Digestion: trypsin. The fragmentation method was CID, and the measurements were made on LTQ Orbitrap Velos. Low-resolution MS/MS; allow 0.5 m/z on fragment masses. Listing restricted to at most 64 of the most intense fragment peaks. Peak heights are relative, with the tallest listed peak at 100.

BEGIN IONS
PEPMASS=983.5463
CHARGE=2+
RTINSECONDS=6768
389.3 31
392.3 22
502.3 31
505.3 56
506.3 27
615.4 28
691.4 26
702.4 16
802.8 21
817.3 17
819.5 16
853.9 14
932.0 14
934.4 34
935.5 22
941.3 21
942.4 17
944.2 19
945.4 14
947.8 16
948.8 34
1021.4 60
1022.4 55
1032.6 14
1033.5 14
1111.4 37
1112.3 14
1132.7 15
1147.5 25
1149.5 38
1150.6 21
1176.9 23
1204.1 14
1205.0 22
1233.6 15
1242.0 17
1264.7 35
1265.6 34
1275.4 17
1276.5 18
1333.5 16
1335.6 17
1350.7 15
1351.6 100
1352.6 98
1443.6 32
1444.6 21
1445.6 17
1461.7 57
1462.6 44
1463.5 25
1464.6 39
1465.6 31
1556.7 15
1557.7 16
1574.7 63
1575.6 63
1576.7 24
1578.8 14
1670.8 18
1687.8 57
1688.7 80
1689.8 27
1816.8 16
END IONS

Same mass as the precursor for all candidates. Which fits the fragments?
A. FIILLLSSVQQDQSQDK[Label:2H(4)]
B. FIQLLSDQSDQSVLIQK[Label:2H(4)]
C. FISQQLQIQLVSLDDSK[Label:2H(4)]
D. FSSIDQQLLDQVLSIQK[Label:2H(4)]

B - FIQLLSDQSDQSVLIQK[Label:2H(4)]. The counts of b and y ions that match are 1 for A, 23 for B, 1 for C and 9 for D.

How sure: confident, 99%
Peak annotations:
389.3  b3
392.3  y3
502.3  b4
505.3  y4
615.4  b5
691.4  y6
702.4  b6
817.3  b7
819.5  y7
934.4  y8
935.5  y8 iso1
1021.4  y9
1032.6  b9
1147.5  b10
1149.5  y10
1150.6  y10 iso1
1264.7  y11
1265.6  y11 iso1
1275.4  b11
1333.5  y12-H2O
1351.6  y12
1352.6  y12 iso1
1443.6  b13-H2O
1461.7  b13
1462.6  b13 iso1
1464.6  y13
1465.6  y13 iso1
1556.7  b14-H2O
1574.7  b14
1575.6  b14 iso1
1670.8  b15-NH3
1687.8  b15